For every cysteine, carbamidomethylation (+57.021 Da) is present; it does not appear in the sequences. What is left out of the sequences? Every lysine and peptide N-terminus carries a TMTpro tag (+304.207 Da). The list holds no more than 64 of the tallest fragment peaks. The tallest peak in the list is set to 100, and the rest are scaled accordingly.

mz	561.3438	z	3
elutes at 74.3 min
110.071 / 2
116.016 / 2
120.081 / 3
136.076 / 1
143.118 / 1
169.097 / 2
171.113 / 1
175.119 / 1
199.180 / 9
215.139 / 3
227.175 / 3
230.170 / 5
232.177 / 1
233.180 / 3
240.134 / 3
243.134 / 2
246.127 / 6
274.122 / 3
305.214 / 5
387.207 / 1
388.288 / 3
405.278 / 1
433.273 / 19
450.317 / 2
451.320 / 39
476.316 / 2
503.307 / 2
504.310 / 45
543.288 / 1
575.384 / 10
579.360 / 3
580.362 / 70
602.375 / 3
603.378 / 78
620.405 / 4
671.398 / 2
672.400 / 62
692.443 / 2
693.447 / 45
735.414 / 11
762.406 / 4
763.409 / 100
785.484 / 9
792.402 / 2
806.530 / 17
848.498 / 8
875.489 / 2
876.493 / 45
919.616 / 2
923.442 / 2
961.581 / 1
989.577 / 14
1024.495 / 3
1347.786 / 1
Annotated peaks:
| m/z | ion |
|---|---|
| 451.320 | y1 |
| 580.362 | y2 |
| 693.447 | y3 |
| 806.530 | y4 |
| 919.616 | y5 |
| 433.273 | b1 |
| 504.310 | b2 |
| 603.378 | b3 |
| 763.409 | b4 |
| 876.493 | b5 |
| 989.577 | b6 |
| 405.278 | a1 |
| 476.316 | a2 |
| 575.384 | a3 |
| 735.414 | a4 |
| 848.498 | a5 |
| 961.581 | a6 |
| 143.118 | int AV-CO |
| 171.113 | int AV |
| 199.180 | int IL-CO |
| 215.139 | int IE-CO |
| 227.175 | int IL |
| 243.134 | int IE |
| 246.127 | int CI-CO |
| 274.122 | int CI |
| 387.207 | int CIL |
| 305.214 | tag ion |
Candidates, best first:
1. QAVCILIEK (confidence 99%)
Theoretical neutral mass: 1681.0094 Da | Error: +0.1 ppm | Bonds covered: 8 of 8 | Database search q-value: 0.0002 | Residues the ladder does not order: none

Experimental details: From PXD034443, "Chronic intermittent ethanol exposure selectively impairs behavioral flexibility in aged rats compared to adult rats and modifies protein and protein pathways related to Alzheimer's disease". The sample under study is from Rattus norvegicus. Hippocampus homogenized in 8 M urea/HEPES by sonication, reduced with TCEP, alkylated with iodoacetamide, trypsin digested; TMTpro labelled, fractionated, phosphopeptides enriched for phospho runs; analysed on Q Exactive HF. The sample: material: hippocampus; time: aged (70 weeks old at start); tmt mix: ethanol gavage and water gavage rats; fraction: 10. Peptides were produced with trypsin as the protease. The experiment used Q Exactive HF as its mass spectrometer.